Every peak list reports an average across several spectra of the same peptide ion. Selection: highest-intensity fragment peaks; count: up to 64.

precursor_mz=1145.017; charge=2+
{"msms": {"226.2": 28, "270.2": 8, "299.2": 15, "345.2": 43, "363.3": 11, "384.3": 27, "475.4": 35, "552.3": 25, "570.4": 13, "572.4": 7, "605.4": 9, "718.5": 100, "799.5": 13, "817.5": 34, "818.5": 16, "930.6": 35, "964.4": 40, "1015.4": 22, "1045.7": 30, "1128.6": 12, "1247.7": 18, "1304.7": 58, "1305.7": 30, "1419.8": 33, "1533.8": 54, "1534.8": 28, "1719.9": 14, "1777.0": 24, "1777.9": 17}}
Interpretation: DAGTPAGWNDGSDDLVNEINTK (very high, 99%)
Monoisotopic mass: 2288.0193 Da; Cleavages seen: 12 of 21
Assigned peaks: 475.4 = y_4 | 718.5 = y_6 | 817.5 = y_7 | 930.6 = y_8 | 1045.7 = y_9 | 1247.7 = y_11 | 1304.7 = y_12 | 1419.8 = y_13 | 1533.8 = y_14 | 1719.9 = y_15 | 1777.0 = y_16 | 345.2 = b_4 | 570.4 = b_7 | 799.5 = y_7-H2O | 226.2 = b_3-H2O | 552.3 = b_7-H2O | 818.5 = y_7 iso1 | 1305.7 = y_12 iso1 | 1534.8 = y_14 iso1 | 1777.9 = y_16 iso1

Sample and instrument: Organism of origin: Zea mays. Method used for fragmentation: HCD. The fragment scans are low resolution (about ±0.5 m/z).